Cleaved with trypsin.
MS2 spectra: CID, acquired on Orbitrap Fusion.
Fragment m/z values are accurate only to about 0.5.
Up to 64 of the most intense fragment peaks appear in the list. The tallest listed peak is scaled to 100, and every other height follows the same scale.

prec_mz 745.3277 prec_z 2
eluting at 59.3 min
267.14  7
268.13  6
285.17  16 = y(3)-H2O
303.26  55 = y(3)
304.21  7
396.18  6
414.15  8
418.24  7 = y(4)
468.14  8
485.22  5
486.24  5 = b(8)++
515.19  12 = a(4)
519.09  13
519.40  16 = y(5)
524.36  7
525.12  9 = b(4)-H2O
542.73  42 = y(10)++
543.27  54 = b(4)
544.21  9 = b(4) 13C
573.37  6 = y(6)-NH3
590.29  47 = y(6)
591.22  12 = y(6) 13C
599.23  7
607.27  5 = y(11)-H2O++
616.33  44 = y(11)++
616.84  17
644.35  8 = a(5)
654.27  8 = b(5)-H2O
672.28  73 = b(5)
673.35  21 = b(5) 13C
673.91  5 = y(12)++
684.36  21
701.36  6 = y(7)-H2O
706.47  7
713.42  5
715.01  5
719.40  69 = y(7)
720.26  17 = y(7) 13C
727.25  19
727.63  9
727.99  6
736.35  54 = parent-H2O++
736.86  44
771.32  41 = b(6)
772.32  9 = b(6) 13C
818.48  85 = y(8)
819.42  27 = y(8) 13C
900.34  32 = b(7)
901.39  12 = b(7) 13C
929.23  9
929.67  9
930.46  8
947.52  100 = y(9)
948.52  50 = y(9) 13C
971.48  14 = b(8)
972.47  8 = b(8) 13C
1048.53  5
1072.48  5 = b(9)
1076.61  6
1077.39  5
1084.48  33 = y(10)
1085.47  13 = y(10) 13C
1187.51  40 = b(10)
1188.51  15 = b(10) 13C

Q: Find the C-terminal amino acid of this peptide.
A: R (arginine).

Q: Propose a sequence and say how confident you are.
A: [Acetyl]-TDFHEVEATDGAR (99%)

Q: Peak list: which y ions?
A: y3, y4, y5, y6, y7, y8, y9, y10, y11 and y12.

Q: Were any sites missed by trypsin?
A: No.

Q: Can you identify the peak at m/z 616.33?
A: m/z 616.33 is assigned as y(11)++, that is, the last 11 residues (FHEVEATDGAR), charge 2+.